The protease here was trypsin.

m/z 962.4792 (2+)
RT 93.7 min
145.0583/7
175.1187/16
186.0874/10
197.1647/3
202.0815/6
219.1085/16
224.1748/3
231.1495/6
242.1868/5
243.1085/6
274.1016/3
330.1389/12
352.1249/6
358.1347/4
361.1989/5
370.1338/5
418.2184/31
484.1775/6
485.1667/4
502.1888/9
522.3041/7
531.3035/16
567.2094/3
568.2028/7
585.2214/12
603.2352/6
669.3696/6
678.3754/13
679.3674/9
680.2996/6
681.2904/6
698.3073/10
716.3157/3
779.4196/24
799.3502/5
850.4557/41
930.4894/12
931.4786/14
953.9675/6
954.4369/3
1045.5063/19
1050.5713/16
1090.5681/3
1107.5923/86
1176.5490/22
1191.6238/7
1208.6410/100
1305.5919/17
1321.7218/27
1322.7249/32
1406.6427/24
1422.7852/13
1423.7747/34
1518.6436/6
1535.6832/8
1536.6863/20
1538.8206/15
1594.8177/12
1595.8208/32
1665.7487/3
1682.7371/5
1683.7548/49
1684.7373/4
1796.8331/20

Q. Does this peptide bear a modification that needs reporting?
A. No.

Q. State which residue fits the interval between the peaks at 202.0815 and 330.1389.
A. For a gap of 128.0574, the match is glutamine (Q), with residue mass 128.0586.

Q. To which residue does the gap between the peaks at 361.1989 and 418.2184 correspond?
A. The gap amounts to 57.0195; the matching residue is glycine (G) at residue mass 57.0215.

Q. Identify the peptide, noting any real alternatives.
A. SGGQGDTLTGSIATFLGWR
Confidence in the match: high, 99%

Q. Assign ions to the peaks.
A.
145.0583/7 b2
175.1187/16 y1
186.0874/10 int. GQ
197.1647/3 unassigned
202.0815/6 b3
219.1085/16 unassigned
224.1748/3 unassigned
231.1495/6 unassigned
242.1868/5 unassigned
243.1085/6 int. GGQ
274.1016/3 int. GDT
330.1389/12 b4
352.1249/6 unassigned
358.1347/4 int. GQGD
361.1989/5 y2
370.1338/5 b5-NH3
418.2184/31 y3
484.1775/6 b6-H2O
485.1667/4 b6-NH3
502.1888/9 b6
522.3041/7 unassigned
531.3035/16 y4
567.2094/3 unassigned
568.2028/7 unassigned
585.2214/12 b7-H2O
603.2352/6 b7
669.3696/6 unassigned
678.3754/13 y5
679.3674/9 unassigned
680.2996/6 unassigned
681.2904/6 unassigned
698.3073/10 b8-H2O
716.3157/3 b8
779.4196/24 y6
799.3502/5 b9-H2O
850.4557/41 y7
930.4894/12 unassigned
931.4786/14 unassigned
953.9675/6 precursor-NH3²⁺
954.4369/3 unassigned
1045.5063/19 unassigned
1050.5713/16 y9
1090.5681/3 y10-NH3
1107.5923/86 y10
1176.5490/22 unassigned
1191.6238/7 y11-NH3
1208.6410/100 y11
1305.5919/17 unassigned
1321.7218/27 y12
1322.7249/32 y12+i
1406.6427/24 unassigned
1422.7852/13 unassigned
1423.7747/34 unassigned
1518.6436/6 unassigned
1535.6832/8 unassigned
1536.6863/20 unassigned
1538.8206/15 unassigned
1594.8177/12 y15
1595.8208/32 unassigned
1665.7487/3 unassigned
1682.7371/5 unassigned
1683.7548/49 unassigned
1684.7373/4 unassigned
1796.8331/20 unassigned
Probably mixed in: KLFETEMDNFFSLFR (2+), giving b2 242.1868, y4 522.3041, y5 669.3696, y8 1045.5063, y9 1176.5490, y10 1305.5919, y11 1406.6427, y12 1535.6832